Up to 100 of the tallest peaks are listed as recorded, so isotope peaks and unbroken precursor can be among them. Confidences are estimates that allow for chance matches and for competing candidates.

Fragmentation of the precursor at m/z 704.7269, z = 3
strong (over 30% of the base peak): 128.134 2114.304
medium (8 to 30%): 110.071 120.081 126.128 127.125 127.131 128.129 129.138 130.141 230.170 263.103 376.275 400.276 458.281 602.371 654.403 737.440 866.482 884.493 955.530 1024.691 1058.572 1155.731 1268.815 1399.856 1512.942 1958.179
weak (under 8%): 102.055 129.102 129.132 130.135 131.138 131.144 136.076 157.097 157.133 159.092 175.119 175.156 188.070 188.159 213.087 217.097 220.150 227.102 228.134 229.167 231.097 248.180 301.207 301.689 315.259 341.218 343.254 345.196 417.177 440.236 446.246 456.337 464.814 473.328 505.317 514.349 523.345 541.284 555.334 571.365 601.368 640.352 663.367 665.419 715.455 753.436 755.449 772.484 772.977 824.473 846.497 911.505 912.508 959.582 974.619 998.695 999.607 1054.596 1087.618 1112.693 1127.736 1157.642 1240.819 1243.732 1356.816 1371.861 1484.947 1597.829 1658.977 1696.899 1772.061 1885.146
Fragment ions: y(1) = 175.119; y(4) = 440.236; y(5) = 541.284; y(6) = 640.352; y(7) = 753.436; y(8) = 824.473; y(9) = 911.505; y(10) = 1058.572; y(11) = 1157.642; b(1) = 345.196; b(2) = 458.281; b(3) = 555.334; b(4) = 654.403; b(5) = 755.449; b(6) = 884.493; b(7) = 955.530; b(8) = 1054.596; b(5)-H2O = 737.440; b(6)-H2O = 866.482; Imm-E = 102.055; Imm-H = 110.071; Imm-F = 120.081; cleaved tag = 230.170; reporter = 126.128; reporter = 127.125; reporter = 127.131; reporter = 128.129; reporter = 128.134; reporter = 129.132; reporter = 129.138; reporter = 130.135; reporter = 130.141; reporter = 131.138; reporter = 131.144
Proposed sequence: [TMT6plex]-DLPVTEAVFSALVTGHAR - very strong, 99%
PTMs: a TMT 6/10/11-plex tag on the N-terminus
Precursor mass error: +0.5 ppm
Share of listed intensity explained: 51%
Bond coverage: 15 of 17
From protein: Leucine-rich PPR motif-containing protein, mitochondrial (LRPPRC, P42704)
Protein positions: 227-244
Taxon: Homo sapiens
Precursor neutral mass: 2111.159 Da
Residues whose order the peaks leave open: G15-A17

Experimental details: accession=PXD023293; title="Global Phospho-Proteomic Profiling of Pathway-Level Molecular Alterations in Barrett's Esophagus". Organism(s): Homo sapiens. Experimental condition: material: esophageal biopsy; multiplexed: Barrett's esophagus, paired adjacent normal and non-Barrett's control biopsies. Proteins were proteolysed with trypsin. Tandem mass spectra were obtained on Q Exactive HF-X. Charge deconvolution was applied to those fragments whose charge was readable.